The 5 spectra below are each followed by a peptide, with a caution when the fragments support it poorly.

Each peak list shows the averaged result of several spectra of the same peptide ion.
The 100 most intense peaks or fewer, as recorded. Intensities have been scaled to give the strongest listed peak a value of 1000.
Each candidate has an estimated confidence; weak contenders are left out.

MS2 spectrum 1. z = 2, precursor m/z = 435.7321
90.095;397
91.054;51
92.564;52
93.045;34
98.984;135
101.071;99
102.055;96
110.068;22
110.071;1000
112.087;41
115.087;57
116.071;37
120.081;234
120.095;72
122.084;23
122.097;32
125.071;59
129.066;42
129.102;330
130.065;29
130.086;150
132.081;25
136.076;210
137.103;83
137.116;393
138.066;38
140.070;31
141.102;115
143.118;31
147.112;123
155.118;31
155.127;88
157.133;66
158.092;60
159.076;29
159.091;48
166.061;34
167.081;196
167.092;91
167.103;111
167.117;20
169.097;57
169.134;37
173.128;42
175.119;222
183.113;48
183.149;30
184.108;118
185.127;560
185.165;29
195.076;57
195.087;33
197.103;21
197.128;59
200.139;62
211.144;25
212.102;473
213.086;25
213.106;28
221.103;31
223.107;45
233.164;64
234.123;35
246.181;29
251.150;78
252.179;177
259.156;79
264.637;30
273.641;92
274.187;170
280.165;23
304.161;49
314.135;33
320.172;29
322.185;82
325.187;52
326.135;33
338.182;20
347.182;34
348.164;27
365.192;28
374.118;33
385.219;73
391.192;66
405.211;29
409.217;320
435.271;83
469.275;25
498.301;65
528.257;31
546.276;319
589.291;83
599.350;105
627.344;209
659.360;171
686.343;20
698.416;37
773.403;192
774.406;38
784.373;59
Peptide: PNLHSHR(+10.01) [0.99]
Elemental formula: C30[13C]6H57N11[15N]4O10 | Protein: Large ribosomal subunit protein bL28 (rpmB, P0A7M2)
Peak assignments: imm. H = 110.071; y1+ = 185.127; b2+ = 212.102; y3+ = 409.217; y4+ = 546.276; y6+ = 773.403; y5+ = 659.360; a2+ = 184.108; y4++ = 273.641; y2+ = 322.185; b2-NH3+ = 195.076; b3+ = 325.187; y6+ isotope = 774.406; y4-H2O++ = 264.637; LHS-H2O internal = 320.172; NLH internal = 365.192; b2+ isotope = 213.106; LHS internal = 338.182; y1-H2O+ = 167.117

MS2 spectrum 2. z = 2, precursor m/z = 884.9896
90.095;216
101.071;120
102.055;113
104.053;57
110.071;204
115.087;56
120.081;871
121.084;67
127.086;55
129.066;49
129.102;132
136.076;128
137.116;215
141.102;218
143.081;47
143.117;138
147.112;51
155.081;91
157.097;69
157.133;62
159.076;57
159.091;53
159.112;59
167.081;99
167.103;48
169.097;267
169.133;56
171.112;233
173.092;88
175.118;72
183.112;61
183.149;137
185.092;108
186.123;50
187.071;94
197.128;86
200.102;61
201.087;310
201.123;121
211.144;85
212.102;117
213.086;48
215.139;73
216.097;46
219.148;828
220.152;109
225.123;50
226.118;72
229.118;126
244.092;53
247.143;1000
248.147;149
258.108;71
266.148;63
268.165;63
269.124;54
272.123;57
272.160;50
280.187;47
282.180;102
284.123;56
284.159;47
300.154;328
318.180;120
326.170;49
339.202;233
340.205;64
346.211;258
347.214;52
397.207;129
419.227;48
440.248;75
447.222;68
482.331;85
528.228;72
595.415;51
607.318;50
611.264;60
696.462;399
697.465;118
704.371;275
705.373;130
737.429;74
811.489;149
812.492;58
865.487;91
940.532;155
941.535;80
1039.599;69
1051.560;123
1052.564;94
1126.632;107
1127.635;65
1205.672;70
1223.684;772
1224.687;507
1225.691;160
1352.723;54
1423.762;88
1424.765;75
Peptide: VFVAEPSVEDTIAILR(+10.01) [0.99]
Elemental formula: C74[13C]6H131N15[15N]4O25 | Protein: Chaperone protein ClpB (clpB, P63284)
Peak assignments: b2+ = 247.143; imm. F = 120.081; a2+ = 219.148; y11+ = 1223.684; y11+ isotope = 1224.687; y6+ = 696.462; VAE internal = 300.154; b3+ = 346.211; y11+ 2nd isotope = 1225.691; y8+ = 940.532; b2+ isotope = 248.147; y7+ = 811.489; VAEP internal = 397.207; FVA internal = 318.180; y6+ isotope = 697.465; imm. E = 102.055; a2+ isotope = 220.152; y10+ = 1126.632; y13+ = 1423.762; y4+ = 482.331; y8+ isotope = 941.535; y13+ isotope = 1424.765; PSVED internal = 528.228; y11-H2O+ = 1205.672; y9+ = 1039.599; FVAE internal = 447.222; imm. F isotope = 121.084; y10+ isotope = 1127.635; PSV-H2O internal = 266.148; y7+ isotope = 812.492; y12+ = 1352.723; b3+ isotope = 347.214; y5+ = 595.415; PSV internal = 284.159

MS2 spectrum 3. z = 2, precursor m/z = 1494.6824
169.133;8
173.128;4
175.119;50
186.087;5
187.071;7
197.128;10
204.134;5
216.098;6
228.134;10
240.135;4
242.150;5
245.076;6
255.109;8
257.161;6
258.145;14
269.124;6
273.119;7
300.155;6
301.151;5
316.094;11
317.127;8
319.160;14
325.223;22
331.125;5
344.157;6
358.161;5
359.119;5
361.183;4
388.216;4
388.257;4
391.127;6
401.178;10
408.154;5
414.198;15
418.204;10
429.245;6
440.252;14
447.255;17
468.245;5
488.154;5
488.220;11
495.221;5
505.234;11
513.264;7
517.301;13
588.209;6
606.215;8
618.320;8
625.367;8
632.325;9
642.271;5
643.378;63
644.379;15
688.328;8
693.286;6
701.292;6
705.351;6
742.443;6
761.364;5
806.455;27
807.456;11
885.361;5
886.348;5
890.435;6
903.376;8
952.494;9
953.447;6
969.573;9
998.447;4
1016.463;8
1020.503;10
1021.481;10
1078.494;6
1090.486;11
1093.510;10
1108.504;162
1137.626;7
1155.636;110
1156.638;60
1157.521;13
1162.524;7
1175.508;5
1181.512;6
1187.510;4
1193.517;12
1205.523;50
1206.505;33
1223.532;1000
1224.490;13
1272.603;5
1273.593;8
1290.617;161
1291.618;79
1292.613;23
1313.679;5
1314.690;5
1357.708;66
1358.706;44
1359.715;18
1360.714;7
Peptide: ANELM(+15.99)EEFHIEHLRDSMGQSLSGGER [0.60]
Peak assignments: y12+ = 1223.532; y11+ = 1108.504; y1+ = 175.119; y12-H2O+ = 1205.523; y12-NH3+ = 1206.505; LSG internal = 258.145; y11-H2O+ = 1090.486; y5+ = 505.234; y4+ = 418.204; y4-NH3+ = 401.178; y10+ = 1021.481; y6+ = 618.320; MGQ internal = 317.127; y7-NH3+ = 688.328; GQS-H2O internal = 255.109; GE internal = 187.071; GQS internal = 273.119; y7+ = 705.351; y3-NH3+ = 344.157; DSMG internal = 391.127; y9+ = 890.435; QS internal = 216.098; SGGE internal = 331.125; b2+ = 186.087; y3+ = 361.183; LSG-H2O internal = 240.135

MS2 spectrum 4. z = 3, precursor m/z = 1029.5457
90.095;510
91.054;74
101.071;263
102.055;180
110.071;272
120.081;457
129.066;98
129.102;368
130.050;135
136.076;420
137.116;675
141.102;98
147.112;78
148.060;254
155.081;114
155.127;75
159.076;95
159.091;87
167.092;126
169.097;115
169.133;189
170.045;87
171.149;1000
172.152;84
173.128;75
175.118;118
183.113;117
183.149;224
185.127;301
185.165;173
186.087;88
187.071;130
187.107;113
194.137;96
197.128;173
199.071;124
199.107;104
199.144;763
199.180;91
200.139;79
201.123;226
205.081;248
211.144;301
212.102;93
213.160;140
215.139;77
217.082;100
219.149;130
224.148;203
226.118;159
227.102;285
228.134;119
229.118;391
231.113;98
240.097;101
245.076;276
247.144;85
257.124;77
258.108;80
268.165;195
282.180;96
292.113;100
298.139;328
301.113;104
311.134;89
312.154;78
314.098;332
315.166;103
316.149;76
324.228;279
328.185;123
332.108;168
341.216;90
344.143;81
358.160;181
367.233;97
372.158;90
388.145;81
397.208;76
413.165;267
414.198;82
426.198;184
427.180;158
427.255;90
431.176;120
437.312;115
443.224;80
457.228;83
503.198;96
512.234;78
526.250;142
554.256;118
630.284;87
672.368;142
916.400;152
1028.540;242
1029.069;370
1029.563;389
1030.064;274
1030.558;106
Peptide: VVIDESVIDGQSK(+8.01)PLLIYGK(+8.01)PEAQQASGE [0.60]
Peak assignments: a2+ = 171.149; b2+ = 199.144; imm. Y = 136.076; imm. Q = 101.071; y1+ = 148.060; y2+ = 205.081; imm. E = 102.055; y9+ = 916.400; y1-H2O+ = 130.050; y2-H2O+ = 187.071; y3+ = 292.113; b4+ = 427.255; a2+ isotope = 172.152

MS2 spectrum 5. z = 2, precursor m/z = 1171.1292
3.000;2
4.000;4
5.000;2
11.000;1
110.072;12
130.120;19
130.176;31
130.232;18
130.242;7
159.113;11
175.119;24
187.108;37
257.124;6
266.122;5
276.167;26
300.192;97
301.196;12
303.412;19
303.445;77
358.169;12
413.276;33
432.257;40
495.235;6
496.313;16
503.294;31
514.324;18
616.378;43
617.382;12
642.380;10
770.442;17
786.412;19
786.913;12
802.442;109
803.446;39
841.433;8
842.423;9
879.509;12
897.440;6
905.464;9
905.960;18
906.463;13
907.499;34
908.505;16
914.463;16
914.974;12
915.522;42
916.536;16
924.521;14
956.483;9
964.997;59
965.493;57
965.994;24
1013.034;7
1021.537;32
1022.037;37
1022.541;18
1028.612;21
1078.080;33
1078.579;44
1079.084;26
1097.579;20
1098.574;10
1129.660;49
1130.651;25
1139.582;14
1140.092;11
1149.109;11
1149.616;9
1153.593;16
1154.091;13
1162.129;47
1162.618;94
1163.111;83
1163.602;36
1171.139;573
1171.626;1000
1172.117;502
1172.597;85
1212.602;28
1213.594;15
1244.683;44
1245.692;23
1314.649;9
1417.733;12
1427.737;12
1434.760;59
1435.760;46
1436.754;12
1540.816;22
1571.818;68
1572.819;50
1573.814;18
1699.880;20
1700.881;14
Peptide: SVLITQQHW(+3.99)DTLIGELAGVTR [0.99]
Elemental formula: C103H169N29O33
Peak assignments: precursor++ isotope = 1171.626; precursor++ = 1171.139; precursor++ 2nd isotope = 1172.117; y8+ = 802.442; b3+ = 300.192; precursor-NH3++ = 1162.618; precursor-NH3++ isotope = 1163.111; y14+ = 1571.818; y17++ = 964.997; y13+ = 1434.760; y17++ isotope = 965.493; y14+ isotope = 1572.819; y11+ = 1129.660; precursor-H2O++ = 1162.129; y13+ isotope = 1435.760; y19++ isotope = 1078.579; y12+ = 1244.683; y6+ = 616.378; y9+ = 915.522; y4+ = 432.257; y8+ isotope = 803.446; b2+ = 187.108; y18++ isotope = 1022.037; precursor-NH3++ 2nd isotope = 1163.602; b8+ = 907.499; b4+ = 413.276; y19++ = 1078.080; y18++ = 1021.537; y5+ = 503.294; b10+ = 1212.602; y2+ = 276.167; y19++ 2nd isotope = 1079.084; y11+ isotope = 1130.651; y1+ = 175.119; y17++ 2nd isotope = 965.994; y12+ isotope = 1245.692; y10+ = 1028.612; b9+ = 1097.579; y15+ = 1699.880; y14++ = 786.412; b5+ = 514.324; y16-NH3++ = 905.960; y18++ 2nd isotope = 1022.541; y14+ 2nd isotope = 1573.814; b7+ = 770.442; b8+ isotope = 908.505; y9+ isotope = 916.536; b5-H2O+ = 496.313; y16++ = 914.463; b10+ isotope = 1213.594; y15+ isotope = 1700.881; y16-NH3++ isotope = 906.463; imm. H = 110.072; y13-NH3+ = 1417.733; y16++ isotope = 914.974; y14++ isotope = 786.913; y13+ 2nd isotope = 1436.754; TQQ internal = 358.169; b3+ isotope = 301.196; y6+ isotope = 617.382; a8+ = 879.509; a2+ = 159.113; b9+ isotope = 1098.574; b6+ = 642.380; y17-NH3++ = 956.483; y16-H2O++ = 905.464; y15-H2O++ = 841.433; y18-NH3++ = 1013.034; QQ internal = 257.124; TQQH internal = 495.235; QH internal = 266.122

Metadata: Material from Escherichia coli was analysed. The technique used to fragment the peptides was HCD.